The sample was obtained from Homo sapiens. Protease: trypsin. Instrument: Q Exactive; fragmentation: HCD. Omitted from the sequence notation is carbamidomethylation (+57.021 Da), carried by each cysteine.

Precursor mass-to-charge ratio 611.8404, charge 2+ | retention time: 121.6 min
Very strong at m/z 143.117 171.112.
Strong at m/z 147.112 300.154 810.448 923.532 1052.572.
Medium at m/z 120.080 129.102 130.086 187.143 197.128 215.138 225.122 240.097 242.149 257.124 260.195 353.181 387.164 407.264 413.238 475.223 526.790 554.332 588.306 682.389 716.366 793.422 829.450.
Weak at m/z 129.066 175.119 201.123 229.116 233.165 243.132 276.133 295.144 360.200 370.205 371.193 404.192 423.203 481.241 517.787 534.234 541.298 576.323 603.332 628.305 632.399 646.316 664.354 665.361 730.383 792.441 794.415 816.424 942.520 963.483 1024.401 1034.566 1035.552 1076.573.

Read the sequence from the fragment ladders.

With a charge of 2+, the precursor at m/z 611.8404 amounts to 1221.666 Da as a neutral molecule.

The y series is read from the C-terminus and starts from water plus a proton (19.018):
y1 147.112: +128.094 = K
y2 260.195: +113.083 = L/I
y3 407.264: +147.069 = F
y4 554.332: +147.068 = F
y5 682.389: +128.057 = Q
y6 810.448: +128.059 = Q
y7 923.532: +113.084 = L/I
y8 1052.572: +129.040 = E
From the last y ion to the intact peptide (MH+): 170.10 = a gap that may be A + V, or G + L/I (this step gives no order)

b-ion series, N-terminus onward, starting at 1.007 (a proton):
b2 171.112: +170.105 = a gap that may be A + V, or G + L/I (this step gives no order)
b3 300.154: +129.042 = E
b4 413.238: +113.084 = L/I
b5 541.298: +128.060 = Q
b7 816.424: +275.126 = a gap that may be F + Q, or K + M(+15.99) (this step gives no order)
b8 963.483: +147.059 = F
b9 1076.573: +113.090 = L/I
What remains between the final b ion and the whole peptide (MH+, less water)? 128.09 = K

The steps fix <170.105>ELQQFFLK, where a mass stands for residues that they leave open. L stands for leucine or isoleucine, which have the same mass.

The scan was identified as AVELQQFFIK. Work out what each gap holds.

- AV: calculated 170.106, observed 170.105
The peptide's calculated mass is 1221.676 Da.

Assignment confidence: very strong
Marked peaks: immonium F (120.080), y1-H2O+ (129.102), y1-NH3+ (130.086), a2+ (143.117), y1+ (147.112), b2+ (171.112), int VE-CO (201.123), int EL-CO (215.138), int EL-H2O (225.122), int VE (229.116), int LQ (242.149), int EL (243.132), int QQ (257.124), y2+ (260.195), int QF (276.133), int FF (295.144), b3+ (300.154), int ELQ-H2O (353.181), int LQQ (370.205), int ELQ (371.193), int QQF (404.192), y3+ (407.264), b4+ (413.238), int QFF (423.203), y8-H2O++ (517.787), y8++ (526.790), b5+ (541.298), y4+ (554.332), y9++ (576.323), parent-NH3++ (603.332), y5-NH3+ (665.361), y5+ (682.389), y6-NH3+ (793.422), y6+ (810.448), b7+ (816.424), y7+ (923.532), b8+ (963.483), y8-H2O+ (1034.566), y8-NH3+ (1035.552), y8+ (1052.572), b9+ (1076.573)